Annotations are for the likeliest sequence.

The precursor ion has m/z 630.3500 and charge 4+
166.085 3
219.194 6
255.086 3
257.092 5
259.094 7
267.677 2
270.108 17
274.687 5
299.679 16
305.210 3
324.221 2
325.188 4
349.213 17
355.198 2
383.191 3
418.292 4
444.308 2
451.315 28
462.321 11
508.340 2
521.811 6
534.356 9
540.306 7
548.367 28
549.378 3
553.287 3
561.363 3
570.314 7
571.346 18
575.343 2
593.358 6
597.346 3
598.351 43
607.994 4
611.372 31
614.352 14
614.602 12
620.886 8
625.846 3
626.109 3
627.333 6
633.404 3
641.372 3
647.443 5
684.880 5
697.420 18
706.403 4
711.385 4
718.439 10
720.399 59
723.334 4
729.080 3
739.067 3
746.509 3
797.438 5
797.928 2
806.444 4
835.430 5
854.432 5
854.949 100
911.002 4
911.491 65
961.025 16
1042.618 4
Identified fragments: 270.108 (internal PGD); 299.679 (y2(2+)); 305.210 (tag ion); 349.213 (y3(2+)); 383.191 (internal PGDI); 451.315 (y1); 534.356 (y2-CH4SO); 540.306 (y7(2+)); 598.351 (y2); 614.352 (parent-CH4SO(4+)); 614.602 (parent-CH4SO(4+)+i); 625.846 (parent-H2O(4+)); 684.880 (b10(2+)); 697.420 (y3); 720.399 (b11(2+)); 746.509 (y4-CH4SO); 797.438 (b13(2+)); 854.949 (b14(2+)); 911.491 (b15(2+)); 961.025 (b16(2+))
Possible identities:
* (+304.21)-VVGVDRFGFSAPGDIVM(+15.99)K(+304.21) 0.90
Mods: an iTRAQ 8-plex tag on the N-terminus, oxidation on M17 and an iTRAQ 8-plex tag on K18 | Chemical formula: C100[13C]14H184N28[15N]2O31S | Mass error: -6.6 ppm | Matched intensity: 63% | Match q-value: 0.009 | Residues whose order the peaks leave open: V1-S10, P12-G13

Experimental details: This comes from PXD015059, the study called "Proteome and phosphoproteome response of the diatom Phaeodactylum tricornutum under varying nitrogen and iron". The biological material was derived from Phaeodactylum tricornutum. Sample conditions: material: cells. The protease here was trypsin. The peptides were measured on LTQ Orbitrap Velos.